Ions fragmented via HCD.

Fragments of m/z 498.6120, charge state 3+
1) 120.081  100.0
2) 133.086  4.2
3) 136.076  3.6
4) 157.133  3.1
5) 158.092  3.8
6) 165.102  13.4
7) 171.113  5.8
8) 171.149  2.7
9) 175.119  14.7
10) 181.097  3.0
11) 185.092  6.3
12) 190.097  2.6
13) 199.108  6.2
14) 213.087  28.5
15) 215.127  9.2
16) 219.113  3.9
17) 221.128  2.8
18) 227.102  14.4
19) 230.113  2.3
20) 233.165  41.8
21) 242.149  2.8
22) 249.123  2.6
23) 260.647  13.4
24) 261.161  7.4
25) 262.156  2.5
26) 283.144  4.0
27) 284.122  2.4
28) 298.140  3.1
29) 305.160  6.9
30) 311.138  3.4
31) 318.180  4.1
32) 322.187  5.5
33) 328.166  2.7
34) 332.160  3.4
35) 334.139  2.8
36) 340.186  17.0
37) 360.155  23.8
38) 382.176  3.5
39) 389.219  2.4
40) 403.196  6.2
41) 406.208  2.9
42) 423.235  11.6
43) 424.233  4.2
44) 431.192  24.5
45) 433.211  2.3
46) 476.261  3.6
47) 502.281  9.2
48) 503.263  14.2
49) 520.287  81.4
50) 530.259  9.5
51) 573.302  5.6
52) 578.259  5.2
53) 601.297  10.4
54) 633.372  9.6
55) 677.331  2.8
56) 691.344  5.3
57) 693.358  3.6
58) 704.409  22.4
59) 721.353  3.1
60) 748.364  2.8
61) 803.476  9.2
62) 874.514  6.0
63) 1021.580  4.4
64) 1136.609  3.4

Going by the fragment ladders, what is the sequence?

The precursor's neutral mass is 1492.814 Da, given m/z 498.6120 and charge 3+.

y series from the C-terminal end, starting value H2O + H+ (19.018):
y1 175.119: +156.101 = R
y2 322.187: +147.068 = F
y3 423.235: +101.048 = T
y4 520.287: +97.052 = P
y5 633.372: +113.085 = L/I
y6 704.409: +71.037 = A
y7 803.476: +99.067 = V
y8 874.514: +71.038 = A
y9 1021.580: +147.066 = F
y10 1136.609: +115.029 = D
Mass difference, last y ion to MH+: 357.21 = a gap, not read here

b series, N-terminal residue first, counted from a proton (1.007):
b2 261.161: +260.154 = maybe F + L/I; order not shown
b? 691.344: +430.183 = a gap, not read here

The complement of y 1136.609 lies 97.06 from b 261.161: P

Together the steps give [gap 260.154]PDFAVALPTFR, with each open stretch written as its mass. Mass does not tell L from I, so L stands for either.

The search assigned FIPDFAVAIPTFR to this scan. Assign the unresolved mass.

Gap 260.154 -> FI (260.152)
Total: 1492.808 Da calculated, 1492.814 Da from the precursor.

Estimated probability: 99%
Annotated peaks: immonium F (120.08), y1-NH3 (158.09), AV internal (171.11), y1 (175.12), PT-H2O internal (181.10), PD-CO internal (185.09), PT internal (199.11), PD internal (213.09), FA internal (219.11), TF-CO internal (221.13), a2 (233.17), AVA internal (242.15), TF internal (249.12), y4 2+ (260.65), b2 (261.16), y2-NH3 (305.16), FAV internal (318.18), y2 (322.19), DFA internal (334.14), PDF internal (360.16), FAVA internal (389.22), y3-NH3 (406.21), y3 (423.24), PDFA internal (431.19), DFAV internal (433.21), y4-H2O (502.28), y4-NH3 (503.26), y4 (520.29), PDFAV internal (530.26), PDFAVA internal (601.30), y5 (633.37), b6 (691.34), y6 (704.41), y7 (803.48), y8 (874.51), y9 (1021.58), y10 (1136.61)